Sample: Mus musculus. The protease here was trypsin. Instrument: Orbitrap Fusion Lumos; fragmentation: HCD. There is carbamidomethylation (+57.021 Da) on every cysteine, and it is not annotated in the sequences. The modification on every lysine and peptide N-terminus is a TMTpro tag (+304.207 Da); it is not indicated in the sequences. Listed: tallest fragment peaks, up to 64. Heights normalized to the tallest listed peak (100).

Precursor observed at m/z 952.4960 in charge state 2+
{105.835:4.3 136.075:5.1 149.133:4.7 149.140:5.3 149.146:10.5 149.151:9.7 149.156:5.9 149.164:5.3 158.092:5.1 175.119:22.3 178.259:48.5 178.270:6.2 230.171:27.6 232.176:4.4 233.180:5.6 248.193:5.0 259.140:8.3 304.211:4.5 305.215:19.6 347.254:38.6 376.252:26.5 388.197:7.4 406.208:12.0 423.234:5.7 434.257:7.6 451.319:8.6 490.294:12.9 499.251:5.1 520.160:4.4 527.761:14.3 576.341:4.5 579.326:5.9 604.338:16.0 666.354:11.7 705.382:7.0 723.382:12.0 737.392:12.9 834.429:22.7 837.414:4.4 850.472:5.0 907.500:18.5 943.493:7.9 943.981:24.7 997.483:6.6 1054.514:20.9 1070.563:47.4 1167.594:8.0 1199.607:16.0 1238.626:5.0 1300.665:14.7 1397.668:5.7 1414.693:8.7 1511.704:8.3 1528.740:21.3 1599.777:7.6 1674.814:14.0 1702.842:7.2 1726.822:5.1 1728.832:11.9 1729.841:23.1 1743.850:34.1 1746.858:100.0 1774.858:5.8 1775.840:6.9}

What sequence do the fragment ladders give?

The precursor's neutral mass is 1902.977 Da, given m/z 952.4960 and charge 2+.

y series, reading in from the C-terminus, initial value water plus a proton (19.018):
y1 175.119: +156.101 = R
y3 423.234: +248.115 = a gap that may be F + T (this step gives no order)
y ion 579.326: +156.092 = a gap that may be R, or G + V (this step gives no order)
y ion 666.354: +87.028 = S
y ion 737.392: +71.038 = A
y ion 850.472: +113.080 = L/I
y ion 907.500: +57.028 = G
y ion 1070.563: +163.063 = Y
y ion 1199.607: +129.044 = E
y ion 1300.665: +101.058 = T
y ion 1414.693: +114.028 = N
y ion 1528.740: +114.047 = N
From the end of the y ladder to the whole peptide (MH+): 375.24 = A with the terminal +304.21

b-ion series, N-terminus onward, starting at 1.007 (a proton):
b1 376.252: +375.245 = A with the terminal +304.21
b2 490.294: +114.042 = N
b3 604.338: +114.044 = N
b4 705.382: +101.044 = T
b5 834.429: +129.047 = E
b6 997.483: +163.054 = Y
b7 1054.514: +57.031 = G
b8 1167.594: +113.080 = L/I
b9 1238.626: +71.032 = A

These steps get as far as ANNTEYGLAS{156.092}{248.115}R, leaving the gaps open. L = Leu or Ile.

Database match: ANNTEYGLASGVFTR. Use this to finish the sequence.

156.092: GV, 156.090 by calculation
248.115: FT, 248.116 by calculation
Calculated mass 1902.976 Da; observed 1902.977 Da.

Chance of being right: 99%
Annotation: 136.075 immonium Y | 158.092 y1-NH3 | 175.119 y1 | 259.140 y2-NH3 | 305.215 cleaved tag | 376.252 b1 | 406.208 y3-NH3 | 423.234 y3 | 490.294 b2 | 576.341 a3 | 579.326 y5 | 604.338 b3 | 666.354 y6 | 705.382 b4 | 737.392 y7 | 834.429 b5 | 850.472 y8 | 907.500 y9 | 943.493 parent-H2O(2+) | 943.981 parent-NH3(2+) | 997.483 b6 | 1054.514 b7 | 1070.563 y10 | 1167.594 b8 | 1199.607 y11 | 1238.626 b9 | 1300.665 y12 | 1397.668 y13-NH3 | 1414.693 y13 | 1511.704 y14-NH3 | 1528.740 y14